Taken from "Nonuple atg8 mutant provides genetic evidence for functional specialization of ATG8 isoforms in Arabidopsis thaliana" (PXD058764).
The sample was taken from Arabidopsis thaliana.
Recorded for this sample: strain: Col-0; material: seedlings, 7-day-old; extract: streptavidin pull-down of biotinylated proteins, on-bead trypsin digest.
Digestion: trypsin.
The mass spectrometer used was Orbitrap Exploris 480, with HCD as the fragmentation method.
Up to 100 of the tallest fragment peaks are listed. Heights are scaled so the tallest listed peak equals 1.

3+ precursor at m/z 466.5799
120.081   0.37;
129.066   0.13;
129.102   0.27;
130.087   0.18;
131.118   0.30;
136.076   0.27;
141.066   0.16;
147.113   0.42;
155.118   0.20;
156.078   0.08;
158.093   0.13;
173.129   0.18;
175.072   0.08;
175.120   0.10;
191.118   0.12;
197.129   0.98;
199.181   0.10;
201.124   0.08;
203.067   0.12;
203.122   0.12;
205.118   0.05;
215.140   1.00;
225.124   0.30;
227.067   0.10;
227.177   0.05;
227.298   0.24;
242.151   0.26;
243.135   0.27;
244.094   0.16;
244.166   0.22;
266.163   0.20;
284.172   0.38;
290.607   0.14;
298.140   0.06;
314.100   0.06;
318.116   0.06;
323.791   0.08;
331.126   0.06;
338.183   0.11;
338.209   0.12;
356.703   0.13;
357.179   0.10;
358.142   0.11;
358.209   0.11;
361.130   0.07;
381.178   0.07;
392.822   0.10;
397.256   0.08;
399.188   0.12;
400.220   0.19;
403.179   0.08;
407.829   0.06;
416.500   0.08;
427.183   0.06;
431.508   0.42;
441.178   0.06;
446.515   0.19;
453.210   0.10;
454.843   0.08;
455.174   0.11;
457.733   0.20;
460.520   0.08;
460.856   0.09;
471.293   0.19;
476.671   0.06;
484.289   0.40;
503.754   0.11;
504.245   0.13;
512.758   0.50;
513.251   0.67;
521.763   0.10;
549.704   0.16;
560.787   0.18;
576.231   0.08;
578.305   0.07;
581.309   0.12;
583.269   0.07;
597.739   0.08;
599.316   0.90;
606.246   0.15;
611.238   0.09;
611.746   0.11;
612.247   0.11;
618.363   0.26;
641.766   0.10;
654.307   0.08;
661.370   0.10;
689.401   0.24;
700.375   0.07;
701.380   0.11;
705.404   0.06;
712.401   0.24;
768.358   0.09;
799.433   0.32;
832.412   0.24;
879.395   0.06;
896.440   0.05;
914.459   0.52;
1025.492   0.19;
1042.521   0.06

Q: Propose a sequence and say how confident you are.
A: ELLQDSLDSLHK
Assignment confidence: high, 99%
Lower-ranked matches: none in contention

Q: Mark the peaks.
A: 129.102 [y1-H2O] | 130.087 [y1-NH3] | 147.113 [y1] | 173.129 [int(SL-CO)] | 175.072 [int(DS-CO)] | 199.181 [int(LL-CO)] | 201.124 [int(SL)] | 203.067 [int(DS)] | 215.140 [a2] | 225.124 [b2-H2O] | 227.177 [int(LL)] | 242.151 [int(LQ)] | 243.135 [b2] | 244.094 [int(QD)] | 266.163 [y2-H2O] | 284.172 [y2] | 331.126 [int(QDS)] | 338.183 [int(SLH)] | 338.209 [b3-H2O] | 356.703 [y6++] | 357.179 [int(LQD)] | 397.256 [y3] | 400.220 [y7++] | 453.210 [int(DSLH)] | 457.733 [y8++] | 484.289 [y4] | 512.758 [y9-H2O++] | 513.251 [y9-NH3++] | 521.763 [y9++] | 578.305 [y10++] | 581.309 [y5-H2O] | 599.316 [y5] | 712.401 [y6] | 896.440 [b8-H2O] | 1025.492 [y9-NH3] | 1042.521 [y9]

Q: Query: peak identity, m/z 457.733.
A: The ion observed at m/z 457.733 is y8++. It represents the last 8 residues (DSLDSLHK), charge 2+.

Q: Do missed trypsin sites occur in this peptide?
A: There are none.